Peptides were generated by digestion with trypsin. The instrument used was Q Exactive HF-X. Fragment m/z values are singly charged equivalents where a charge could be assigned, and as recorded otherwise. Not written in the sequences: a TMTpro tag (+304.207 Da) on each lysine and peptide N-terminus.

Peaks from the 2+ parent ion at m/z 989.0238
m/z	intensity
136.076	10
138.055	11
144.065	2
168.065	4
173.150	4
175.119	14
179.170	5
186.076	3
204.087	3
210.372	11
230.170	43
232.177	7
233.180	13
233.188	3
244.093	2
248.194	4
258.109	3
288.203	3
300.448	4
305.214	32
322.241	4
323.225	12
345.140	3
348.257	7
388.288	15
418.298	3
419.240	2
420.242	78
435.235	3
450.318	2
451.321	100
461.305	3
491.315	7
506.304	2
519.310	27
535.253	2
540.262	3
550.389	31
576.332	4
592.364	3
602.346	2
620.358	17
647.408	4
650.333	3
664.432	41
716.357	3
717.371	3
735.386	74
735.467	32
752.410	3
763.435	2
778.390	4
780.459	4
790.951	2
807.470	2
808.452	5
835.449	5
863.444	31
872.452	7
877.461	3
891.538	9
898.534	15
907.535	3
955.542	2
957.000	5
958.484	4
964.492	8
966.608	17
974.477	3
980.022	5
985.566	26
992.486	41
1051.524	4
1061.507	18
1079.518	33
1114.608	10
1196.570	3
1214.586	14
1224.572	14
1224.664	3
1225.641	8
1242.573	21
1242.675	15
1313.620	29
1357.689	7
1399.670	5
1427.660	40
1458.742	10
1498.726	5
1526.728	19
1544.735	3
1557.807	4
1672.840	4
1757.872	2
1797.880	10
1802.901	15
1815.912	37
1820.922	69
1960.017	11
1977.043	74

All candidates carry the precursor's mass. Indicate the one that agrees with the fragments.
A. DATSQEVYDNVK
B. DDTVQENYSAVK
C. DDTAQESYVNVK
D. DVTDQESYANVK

D: DVTDQESYANVK.

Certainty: 0.99
Assigned peaks: 136.08 [Imm-Y], 244.09 [internal DQ], 258.11 [internal QE], 305.21 [tag ion], 345.14 [internal TDQ], 420.24 [b1], 451.32 [y1], 491.32 [a2], 519.31 [b2], 550.39 [y2], 592.36 [a3], 602.35 [b3-H2O], 620.36 [b3], 647.41 [y3-NH3], 664.43 [y3], 717.37 [b4-H2O], 735.39 [b4], 735.47 [y4], 835.45 [a5], 863.44 [b5], 898.53 [y5], 964.49 [a6], 974.48 [b6-H2O], 980.02 [prec-H2O²⁺], 985.57 [y6], 992.49 [b6], 1051.52 [a7], 1061.51 [b7-H2O], 1079.52 [b7], 1114.61 [y7], 1214.59 [a8], 1224.57 [b8-H2O], 1224.66 [y8-H2O], 1225.64 [y8-NH3], 1242.57 [b8], 1242.68 [y8], 1313.62 [b9], 1357.69 [y9], 1399.67 [a10], 1427.66 [b10], 1458.74 [y10], 1526.73 [b11], 1557.81 [y11], 1977.04 [prec]